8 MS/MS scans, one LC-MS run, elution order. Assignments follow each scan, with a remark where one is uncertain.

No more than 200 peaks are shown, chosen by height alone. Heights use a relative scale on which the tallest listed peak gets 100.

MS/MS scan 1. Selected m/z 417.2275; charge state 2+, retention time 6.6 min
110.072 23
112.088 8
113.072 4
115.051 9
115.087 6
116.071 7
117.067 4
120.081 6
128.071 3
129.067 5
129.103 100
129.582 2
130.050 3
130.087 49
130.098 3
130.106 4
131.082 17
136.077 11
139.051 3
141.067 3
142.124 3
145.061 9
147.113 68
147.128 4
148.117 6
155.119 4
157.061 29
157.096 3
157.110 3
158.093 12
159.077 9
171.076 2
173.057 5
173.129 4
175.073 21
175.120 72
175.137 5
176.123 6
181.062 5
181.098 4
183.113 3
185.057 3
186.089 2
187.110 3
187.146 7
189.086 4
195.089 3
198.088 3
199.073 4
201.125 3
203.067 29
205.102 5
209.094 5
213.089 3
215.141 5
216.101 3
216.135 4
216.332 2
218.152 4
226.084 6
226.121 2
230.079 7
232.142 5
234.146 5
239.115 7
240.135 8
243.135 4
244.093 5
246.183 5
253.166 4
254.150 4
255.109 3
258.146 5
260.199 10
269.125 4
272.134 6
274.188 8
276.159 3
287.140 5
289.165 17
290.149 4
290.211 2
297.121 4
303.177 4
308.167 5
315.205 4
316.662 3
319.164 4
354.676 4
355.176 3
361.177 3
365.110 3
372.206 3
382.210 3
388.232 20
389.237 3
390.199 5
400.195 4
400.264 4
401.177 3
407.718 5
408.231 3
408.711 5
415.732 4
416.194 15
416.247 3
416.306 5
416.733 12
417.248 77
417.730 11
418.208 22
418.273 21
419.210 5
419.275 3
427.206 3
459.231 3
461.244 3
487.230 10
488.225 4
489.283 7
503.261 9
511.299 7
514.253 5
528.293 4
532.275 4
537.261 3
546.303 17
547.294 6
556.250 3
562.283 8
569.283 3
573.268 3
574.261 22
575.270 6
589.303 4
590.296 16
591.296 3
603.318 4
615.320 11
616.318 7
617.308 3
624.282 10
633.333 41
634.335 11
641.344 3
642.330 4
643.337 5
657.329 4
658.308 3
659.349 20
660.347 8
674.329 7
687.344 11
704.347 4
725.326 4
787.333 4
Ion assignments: none made
Top hit: no peptide assigned

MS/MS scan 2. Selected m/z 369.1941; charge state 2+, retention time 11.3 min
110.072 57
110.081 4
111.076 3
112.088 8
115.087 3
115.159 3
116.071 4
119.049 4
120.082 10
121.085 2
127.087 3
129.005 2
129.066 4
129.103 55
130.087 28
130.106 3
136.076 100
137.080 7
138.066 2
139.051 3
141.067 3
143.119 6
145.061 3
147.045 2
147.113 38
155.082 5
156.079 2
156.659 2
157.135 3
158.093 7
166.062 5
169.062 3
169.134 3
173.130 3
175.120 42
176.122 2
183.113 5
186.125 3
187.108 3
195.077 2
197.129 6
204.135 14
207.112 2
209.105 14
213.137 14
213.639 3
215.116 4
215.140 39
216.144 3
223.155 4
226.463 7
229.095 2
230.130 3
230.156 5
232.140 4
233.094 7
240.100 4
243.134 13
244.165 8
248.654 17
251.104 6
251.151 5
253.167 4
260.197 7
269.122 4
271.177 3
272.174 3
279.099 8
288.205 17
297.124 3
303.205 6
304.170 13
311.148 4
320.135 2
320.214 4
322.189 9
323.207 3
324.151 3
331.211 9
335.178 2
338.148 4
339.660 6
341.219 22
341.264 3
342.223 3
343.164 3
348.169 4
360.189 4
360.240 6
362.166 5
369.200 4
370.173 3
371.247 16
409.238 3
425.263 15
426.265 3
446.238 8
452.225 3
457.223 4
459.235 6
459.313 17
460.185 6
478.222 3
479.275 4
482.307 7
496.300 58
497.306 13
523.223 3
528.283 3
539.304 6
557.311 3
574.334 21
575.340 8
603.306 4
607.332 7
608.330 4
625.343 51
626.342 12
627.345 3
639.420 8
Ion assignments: none made
Top hit: unassigned

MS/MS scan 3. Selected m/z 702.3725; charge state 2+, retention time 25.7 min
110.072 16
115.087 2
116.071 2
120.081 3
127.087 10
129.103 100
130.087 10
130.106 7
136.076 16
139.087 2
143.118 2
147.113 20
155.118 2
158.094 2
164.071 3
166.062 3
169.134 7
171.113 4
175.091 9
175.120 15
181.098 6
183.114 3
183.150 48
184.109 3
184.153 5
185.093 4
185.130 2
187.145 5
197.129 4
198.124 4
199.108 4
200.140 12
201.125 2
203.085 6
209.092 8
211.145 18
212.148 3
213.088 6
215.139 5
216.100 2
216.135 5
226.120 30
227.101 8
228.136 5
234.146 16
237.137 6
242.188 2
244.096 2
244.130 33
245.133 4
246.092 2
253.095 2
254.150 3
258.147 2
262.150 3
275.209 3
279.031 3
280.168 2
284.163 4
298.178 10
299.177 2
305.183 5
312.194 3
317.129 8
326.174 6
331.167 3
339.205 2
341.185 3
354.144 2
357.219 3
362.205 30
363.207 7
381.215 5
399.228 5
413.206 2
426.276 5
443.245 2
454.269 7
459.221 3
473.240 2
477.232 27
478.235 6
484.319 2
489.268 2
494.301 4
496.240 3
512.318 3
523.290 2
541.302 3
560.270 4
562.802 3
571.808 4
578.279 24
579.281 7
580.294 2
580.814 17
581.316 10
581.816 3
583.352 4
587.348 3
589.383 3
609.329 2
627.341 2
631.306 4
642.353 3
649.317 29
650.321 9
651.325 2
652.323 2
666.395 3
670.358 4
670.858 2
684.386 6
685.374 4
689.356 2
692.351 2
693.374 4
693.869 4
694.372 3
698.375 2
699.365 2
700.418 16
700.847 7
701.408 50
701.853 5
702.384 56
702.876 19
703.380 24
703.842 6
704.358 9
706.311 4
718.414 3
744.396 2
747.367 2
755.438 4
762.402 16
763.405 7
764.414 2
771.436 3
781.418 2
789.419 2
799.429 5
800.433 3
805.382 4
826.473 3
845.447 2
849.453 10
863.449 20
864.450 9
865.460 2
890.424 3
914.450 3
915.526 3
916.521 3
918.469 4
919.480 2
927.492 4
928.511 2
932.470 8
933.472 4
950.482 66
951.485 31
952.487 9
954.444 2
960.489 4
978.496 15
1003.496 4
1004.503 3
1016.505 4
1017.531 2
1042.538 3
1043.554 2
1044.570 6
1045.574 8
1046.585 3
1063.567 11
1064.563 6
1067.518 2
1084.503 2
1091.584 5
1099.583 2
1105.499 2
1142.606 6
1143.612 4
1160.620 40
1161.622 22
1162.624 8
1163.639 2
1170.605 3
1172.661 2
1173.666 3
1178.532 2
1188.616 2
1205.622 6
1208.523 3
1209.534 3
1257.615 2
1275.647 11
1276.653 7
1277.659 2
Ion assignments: 129.103 = y1-H2O, 130.087 = y1-NH3, 130.106 = y1-H2O 13C, 147.113 = y1, 169.134 = a2, 197.129 = b2, 284.163 = b3, 362.205 = y3, 363.207 = y3 13C, 413.206 = b4, 523.290 = b5-H2O, 541.302 = b5, 642.353 = b6, 693.374 = precursor-H2O^2, 693.869 = precursor-NH3^2, 694.372 = precursor-NH3^2 13C, 744.396 = y7-H2O, 762.402 = y7, 763.405 = y7 13C, 764.414 = y7 13C2, 845.447 = y8-H2O, 863.449 = y8, 864.450 = y8 13C, 865.460 = y8 13C2, 1042.538 = b10
Top hit: VPSEKTETVANTK, probability 0.35

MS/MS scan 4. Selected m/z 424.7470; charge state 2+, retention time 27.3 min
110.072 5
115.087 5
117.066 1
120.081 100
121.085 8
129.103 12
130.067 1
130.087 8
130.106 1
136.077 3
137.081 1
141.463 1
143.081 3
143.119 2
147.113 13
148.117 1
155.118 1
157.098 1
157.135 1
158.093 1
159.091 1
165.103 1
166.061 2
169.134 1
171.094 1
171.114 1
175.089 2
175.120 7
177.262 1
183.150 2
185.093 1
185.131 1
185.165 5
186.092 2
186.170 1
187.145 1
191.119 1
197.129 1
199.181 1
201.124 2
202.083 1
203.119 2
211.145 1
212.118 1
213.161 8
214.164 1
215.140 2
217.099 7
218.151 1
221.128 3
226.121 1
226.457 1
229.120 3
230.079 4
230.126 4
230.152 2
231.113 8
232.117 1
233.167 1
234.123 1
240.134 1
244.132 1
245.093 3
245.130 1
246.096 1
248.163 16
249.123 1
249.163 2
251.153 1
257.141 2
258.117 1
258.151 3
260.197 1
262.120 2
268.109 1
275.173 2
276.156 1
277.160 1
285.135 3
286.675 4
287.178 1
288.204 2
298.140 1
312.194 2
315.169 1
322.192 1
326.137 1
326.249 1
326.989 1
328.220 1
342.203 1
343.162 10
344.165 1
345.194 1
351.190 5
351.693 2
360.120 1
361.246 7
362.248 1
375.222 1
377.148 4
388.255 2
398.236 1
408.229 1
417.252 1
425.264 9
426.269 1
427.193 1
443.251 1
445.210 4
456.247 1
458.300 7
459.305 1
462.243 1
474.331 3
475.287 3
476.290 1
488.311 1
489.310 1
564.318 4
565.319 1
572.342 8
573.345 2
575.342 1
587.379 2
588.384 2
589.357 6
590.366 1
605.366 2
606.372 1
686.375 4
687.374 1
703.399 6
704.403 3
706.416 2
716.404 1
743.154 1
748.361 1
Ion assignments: 115.087 = a2, 120.081 = Imm-F, 121.085 = Imm-F 13C, 129.103 = y1-H2O, 130.087 = y1-NH3, 130.106 = y1-H2O 13C, 143.081 = b2, 147.113 = y1, 148.117 = y1 13C, 183.150 = PL-CO internal, 187.145 = LT-CO internal, 197.129 = LT-H2O internal, 211.145 = PL internal, 215.140 = LT internal, 221.128 = TF-CO internal, 226.121 = b3-H2O, 230.152 = y2-H2O, 231.113 = TF-H2O internal, 232.117 = TF-H2O internal 13C, 244.132 = b3, 245.130 = FP internal, 248.163 = y2, 249.123 = TF internal, 312.194 = PLT internal, 345.194 = y6-NH3^2, 361.246 = y3, 362.248 = y3 13C, 458.300 = y4, 459.305 = y4 13C, 605.366 = y5, 606.372 = y5 13C, 706.416 = y6
Top hit: AATFPLTK, probability 0.90
Molecular formula: C40H65N9O11
Theoretical neutral mass: 847.4804 Da
Mass error: -1.1 ppm
Backbone bonds with an ion: 6 of 7
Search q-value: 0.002

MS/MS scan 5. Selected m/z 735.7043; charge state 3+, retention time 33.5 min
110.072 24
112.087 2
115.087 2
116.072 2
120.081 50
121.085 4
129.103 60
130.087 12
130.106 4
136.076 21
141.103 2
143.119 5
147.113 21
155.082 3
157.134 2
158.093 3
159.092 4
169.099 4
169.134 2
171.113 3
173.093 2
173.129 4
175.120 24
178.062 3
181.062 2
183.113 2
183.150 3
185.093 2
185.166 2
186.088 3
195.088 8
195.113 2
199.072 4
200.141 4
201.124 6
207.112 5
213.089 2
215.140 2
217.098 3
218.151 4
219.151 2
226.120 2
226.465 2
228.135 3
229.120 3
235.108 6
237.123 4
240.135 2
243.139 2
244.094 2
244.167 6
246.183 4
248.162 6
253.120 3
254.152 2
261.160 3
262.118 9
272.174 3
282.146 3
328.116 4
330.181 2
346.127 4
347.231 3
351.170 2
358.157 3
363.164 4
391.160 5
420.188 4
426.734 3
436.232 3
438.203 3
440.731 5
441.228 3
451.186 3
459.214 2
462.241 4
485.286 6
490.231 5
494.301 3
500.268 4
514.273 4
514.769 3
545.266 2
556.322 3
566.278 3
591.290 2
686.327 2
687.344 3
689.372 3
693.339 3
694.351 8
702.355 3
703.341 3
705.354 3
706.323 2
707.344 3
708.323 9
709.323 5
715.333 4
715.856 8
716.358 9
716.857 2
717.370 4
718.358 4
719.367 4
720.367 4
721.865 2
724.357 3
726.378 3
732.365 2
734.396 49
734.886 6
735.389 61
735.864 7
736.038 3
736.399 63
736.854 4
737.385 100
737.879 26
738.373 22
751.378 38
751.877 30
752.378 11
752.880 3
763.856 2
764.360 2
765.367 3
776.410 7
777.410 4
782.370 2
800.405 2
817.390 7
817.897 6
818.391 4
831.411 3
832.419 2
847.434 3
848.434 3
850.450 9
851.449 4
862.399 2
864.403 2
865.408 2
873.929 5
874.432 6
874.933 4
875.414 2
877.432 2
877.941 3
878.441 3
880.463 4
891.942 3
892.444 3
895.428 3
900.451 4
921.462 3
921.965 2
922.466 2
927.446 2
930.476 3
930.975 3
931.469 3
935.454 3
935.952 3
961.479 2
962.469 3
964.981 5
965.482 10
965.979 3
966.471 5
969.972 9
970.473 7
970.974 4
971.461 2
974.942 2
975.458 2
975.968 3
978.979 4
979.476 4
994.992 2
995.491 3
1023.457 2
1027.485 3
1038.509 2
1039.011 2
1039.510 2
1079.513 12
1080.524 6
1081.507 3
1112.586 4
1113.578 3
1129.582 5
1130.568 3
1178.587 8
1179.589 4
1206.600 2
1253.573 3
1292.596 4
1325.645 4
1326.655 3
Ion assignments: 110.072 = Imm-H, 112.087 = Imm-R-NH3, 120.081 = Imm-F, 121.085 = Imm-F 13C, 129.103 = b2^2, 136.076 = Imm-Y, 158.093 = y1-NH3, 175.120 = y1, 440.731 = b7^2, 441.228 = b7^2 13C, 514.273 = b8^2, 514.769 = b8^2 13C, 694.351 = y5, 726.378 = b6-NH3, 776.410 = y6-NH3, 777.410 = y6-NH3 13C, 850.450 = y7, 851.449 = y7 13C, 880.463 = b7, 965.482 = y8, 974.942 = y16^2, 1079.513 = y9, 1080.524 = y9 13C, 1178.587 = y10, 1179.589 = y10 13C, 1325.645 = y11, 1326.655 = y11 13C
Top hit: KKEDIEHFVNDGVYQVER, probability 0.85
Molecular formula: C97H149N27O32
Theoretical neutral mass: 2204.0862 Da
Mass error: +2.2 ppm
Backbone bonds with an ion: 8 of 17
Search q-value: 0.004

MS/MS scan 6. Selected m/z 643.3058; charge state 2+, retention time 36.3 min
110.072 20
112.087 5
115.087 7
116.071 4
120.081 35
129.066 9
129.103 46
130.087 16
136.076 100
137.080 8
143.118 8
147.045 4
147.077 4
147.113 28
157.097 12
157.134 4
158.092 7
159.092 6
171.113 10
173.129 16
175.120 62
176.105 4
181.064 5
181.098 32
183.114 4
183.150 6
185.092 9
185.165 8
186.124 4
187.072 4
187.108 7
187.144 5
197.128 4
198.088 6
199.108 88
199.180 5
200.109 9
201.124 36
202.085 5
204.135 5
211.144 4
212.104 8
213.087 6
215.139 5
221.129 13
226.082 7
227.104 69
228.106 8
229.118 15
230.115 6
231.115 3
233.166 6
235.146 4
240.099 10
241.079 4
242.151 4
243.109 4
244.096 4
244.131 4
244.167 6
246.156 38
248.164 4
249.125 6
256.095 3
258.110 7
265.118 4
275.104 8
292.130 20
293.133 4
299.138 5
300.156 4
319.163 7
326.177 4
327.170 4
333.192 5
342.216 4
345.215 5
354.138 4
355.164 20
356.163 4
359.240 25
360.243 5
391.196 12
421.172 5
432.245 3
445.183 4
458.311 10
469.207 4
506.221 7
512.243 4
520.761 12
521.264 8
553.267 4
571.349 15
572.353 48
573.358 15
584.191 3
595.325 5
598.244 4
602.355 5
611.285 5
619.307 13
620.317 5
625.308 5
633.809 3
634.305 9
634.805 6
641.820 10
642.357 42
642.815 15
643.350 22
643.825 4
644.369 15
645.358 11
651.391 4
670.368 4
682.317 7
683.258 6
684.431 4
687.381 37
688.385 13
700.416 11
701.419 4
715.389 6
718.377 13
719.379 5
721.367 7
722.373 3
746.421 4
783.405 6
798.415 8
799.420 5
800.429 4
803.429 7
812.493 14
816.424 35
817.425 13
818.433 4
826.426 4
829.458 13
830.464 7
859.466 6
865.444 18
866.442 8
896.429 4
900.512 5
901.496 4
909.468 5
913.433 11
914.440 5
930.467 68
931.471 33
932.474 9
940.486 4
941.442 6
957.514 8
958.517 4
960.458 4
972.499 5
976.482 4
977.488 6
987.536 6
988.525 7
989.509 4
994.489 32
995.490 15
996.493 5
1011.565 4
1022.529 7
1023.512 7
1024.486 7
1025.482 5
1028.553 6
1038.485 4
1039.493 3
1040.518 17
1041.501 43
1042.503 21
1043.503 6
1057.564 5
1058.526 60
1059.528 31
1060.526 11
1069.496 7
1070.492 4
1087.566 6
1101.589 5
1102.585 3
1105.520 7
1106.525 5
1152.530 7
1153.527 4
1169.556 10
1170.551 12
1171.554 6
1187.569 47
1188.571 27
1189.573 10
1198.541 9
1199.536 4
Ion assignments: 112.087 = Imm-R-NH3, 120.081 = Imm-F, 136.076 = Imm-Y, 137.080 = Imm-Y 13C, 158.092 = y1-NH3, 175.120 = y1, 275.104 = b2-NH3, 292.130 = b2, 293.133 = b2 13C, 391.196 = y3, 421.172 = b3, 506.221 = y4, 553.267 = y9-NH3^2, 619.307 = y5, 634.305 = precursor-H2O^2, 634.805 = precursor-H2O^2 13C, 718.377 = y6, 719.379 = y6 13C, 865.444 = y7, 866.442 = y7 13C, 976.482 = y8-H2O, 994.489 = y8, 995.490 = y8 13C, 996.493 = y8 13C2, 1105.520 = y9-NH3, 1106.525 = y9-NH3 13C
Top hit: YQEFVIDSER, probability 0.98
Molecular formula: C57H84N14O20
Theoretical neutral mass: 1284.5986 Da
Mass error: -1.2 ppm
Backbone bonds with an ion: 7 of 9
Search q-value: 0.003

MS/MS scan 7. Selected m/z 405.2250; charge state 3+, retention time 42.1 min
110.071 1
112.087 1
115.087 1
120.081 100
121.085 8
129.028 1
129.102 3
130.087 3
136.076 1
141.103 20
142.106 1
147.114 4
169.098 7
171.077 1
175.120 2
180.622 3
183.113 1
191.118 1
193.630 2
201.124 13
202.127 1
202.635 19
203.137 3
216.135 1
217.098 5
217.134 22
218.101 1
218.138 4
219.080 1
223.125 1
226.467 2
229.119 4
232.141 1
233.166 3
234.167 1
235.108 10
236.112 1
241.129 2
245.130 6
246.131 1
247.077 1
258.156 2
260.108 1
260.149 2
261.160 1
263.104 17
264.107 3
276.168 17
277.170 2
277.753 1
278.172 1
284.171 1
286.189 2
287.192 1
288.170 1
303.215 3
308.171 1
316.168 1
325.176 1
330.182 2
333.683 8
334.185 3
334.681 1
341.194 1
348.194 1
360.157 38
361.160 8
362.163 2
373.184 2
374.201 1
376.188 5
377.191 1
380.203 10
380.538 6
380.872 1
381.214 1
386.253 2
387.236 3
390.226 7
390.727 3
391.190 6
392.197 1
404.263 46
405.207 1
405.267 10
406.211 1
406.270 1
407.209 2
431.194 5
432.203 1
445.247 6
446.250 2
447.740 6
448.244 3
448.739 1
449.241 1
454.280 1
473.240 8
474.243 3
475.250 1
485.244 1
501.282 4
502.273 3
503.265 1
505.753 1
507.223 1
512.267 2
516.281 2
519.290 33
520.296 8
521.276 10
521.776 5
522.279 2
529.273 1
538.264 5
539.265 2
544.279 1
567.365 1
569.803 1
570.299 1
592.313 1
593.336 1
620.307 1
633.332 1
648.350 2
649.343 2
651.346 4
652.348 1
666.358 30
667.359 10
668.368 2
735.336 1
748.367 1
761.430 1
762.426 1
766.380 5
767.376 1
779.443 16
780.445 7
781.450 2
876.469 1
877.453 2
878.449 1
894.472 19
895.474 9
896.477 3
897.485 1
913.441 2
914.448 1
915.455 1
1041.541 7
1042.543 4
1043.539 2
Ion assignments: 112.087 = Imm-R-NH3, 120.081 = Imm-F, 121.085 = Imm-F 13C, 136.076 = Imm-Y, 175.120 = y1, 233.166 = a2, 234.167 = a2 13C, 261.160 = b2, 330.182 = b3-H2O, 333.683 = y5^2, 334.185 = y5^2 13C, 348.194 = b3, 390.226 = y6^2, 390.727 = y6^2 13C, 648.350 = y5-H2O, 666.358 = y5, 667.359 = y5 13C, 668.368 = y5 13C2, 761.430 = y6-H2O, 779.443 = y6, 780.445 = y6 13C, 781.450 = y6 13C2
Top hit: FISSLTNLYR, probability 0.60

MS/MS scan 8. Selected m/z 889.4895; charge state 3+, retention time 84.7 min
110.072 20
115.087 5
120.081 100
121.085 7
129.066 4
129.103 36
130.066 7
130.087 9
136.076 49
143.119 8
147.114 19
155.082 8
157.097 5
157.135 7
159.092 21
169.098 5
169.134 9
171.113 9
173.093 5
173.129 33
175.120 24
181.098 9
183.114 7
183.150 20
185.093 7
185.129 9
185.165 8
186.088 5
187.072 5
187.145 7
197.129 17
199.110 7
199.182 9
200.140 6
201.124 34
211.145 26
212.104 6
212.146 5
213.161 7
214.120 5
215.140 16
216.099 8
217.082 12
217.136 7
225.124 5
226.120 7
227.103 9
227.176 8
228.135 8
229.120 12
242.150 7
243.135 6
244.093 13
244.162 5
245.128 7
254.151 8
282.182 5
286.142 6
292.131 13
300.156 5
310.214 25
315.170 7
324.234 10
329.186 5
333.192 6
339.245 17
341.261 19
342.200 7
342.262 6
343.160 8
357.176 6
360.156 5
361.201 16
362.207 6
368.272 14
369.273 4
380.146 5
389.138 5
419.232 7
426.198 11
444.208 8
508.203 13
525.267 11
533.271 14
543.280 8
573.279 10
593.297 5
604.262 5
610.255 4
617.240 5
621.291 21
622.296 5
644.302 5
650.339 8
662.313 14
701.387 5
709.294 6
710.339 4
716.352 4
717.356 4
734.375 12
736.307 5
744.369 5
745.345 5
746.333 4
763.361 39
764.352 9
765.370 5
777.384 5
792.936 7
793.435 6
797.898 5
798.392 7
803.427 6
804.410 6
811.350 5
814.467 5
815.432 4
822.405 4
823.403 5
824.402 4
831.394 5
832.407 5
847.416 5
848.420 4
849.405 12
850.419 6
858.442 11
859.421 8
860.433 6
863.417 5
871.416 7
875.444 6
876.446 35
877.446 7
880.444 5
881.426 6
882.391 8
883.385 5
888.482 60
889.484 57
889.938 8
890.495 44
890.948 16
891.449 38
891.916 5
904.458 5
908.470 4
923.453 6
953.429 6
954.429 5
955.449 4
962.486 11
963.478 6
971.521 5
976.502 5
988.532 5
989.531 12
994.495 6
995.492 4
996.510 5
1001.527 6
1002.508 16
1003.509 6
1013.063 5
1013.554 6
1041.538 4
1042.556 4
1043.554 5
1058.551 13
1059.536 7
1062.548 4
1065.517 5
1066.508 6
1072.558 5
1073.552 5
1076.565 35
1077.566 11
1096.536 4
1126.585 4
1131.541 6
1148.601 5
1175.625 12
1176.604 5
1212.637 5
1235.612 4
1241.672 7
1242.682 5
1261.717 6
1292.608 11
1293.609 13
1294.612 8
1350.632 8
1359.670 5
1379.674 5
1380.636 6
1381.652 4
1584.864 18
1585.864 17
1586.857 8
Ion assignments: 120.081 = Imm-F, 121.085 = Imm-F 13C, 159.092 = Imm-W, 173.129 = a2, 175.120 = y1, 183.114 = b2-H2O, 201.124 = b2, 244.093 = GDA internal, 286.142 = DAV internal, 300.156 = VEA internal, 310.214 = VPL internal, 361.201 = y2, 362.207 = y2 13C, 426.198 = b5-H2O, 444.208 = b5, 525.267 = b6-H2O, 543.280 = b6, 573.279 = y4, 792.936 = y13^2, 793.435 = y13^2 13C, 814.467 = y6, 889.484 = precursor^3, 1013.063 = y17^2, 1241.672 = y10, 1242.682 = y10 13C, 1584.864 = y13, 1585.864 = y13 13C, 1586.857 = y13 13C2
Top hit: TVGDAVVPLVMPFVEANILKPDWR, probability 0.85
Molecular formula: C124H196N30O33S
Theoretical neutral mass: 2665.4302 Da
Mass error: +6.2 ppm
Backbone bonds with an ion: 10 of 23
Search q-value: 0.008

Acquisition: Proteolysis was carried out with trypsin. How were the ions fragmented? By HCD.